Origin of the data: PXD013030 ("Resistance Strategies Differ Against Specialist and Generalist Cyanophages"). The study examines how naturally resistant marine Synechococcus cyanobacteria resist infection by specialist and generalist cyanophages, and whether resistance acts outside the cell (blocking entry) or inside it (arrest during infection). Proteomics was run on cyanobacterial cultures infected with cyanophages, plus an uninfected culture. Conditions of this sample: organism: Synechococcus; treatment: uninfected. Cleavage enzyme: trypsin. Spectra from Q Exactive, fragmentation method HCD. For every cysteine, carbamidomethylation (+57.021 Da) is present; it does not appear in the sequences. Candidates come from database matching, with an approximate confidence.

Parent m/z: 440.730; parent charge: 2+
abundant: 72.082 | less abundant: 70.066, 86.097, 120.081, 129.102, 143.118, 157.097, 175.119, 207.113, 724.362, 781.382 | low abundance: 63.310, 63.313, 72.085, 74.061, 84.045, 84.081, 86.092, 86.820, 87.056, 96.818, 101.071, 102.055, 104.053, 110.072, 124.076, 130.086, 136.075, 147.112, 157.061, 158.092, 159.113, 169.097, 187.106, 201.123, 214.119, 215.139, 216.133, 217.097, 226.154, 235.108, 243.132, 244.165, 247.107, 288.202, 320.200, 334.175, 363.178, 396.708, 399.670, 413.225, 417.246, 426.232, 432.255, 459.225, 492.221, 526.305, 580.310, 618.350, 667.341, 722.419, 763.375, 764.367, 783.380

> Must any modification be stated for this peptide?
No modification to report.

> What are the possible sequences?
VGGSYELR
Est. probability: 99%

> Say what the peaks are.
Imm-V: 72.082
Imm-L/I: 86.097
y7: 781.382
a2: 129.102
b2: 157.097
y1: 175.119
y6: 724.362
y2: 288.202
Imm-Y: 136.075
y4: 580.310
Imm-E: 102.055
int. EL-CO: 215.139
y3: 417.246
Imm-E-H2O: 84.045
b3: 214.119
y1-NH3: 158.092
y5: 667.341
y5++: 334.175
y7-H2O: 763.375
int. EL: 243.132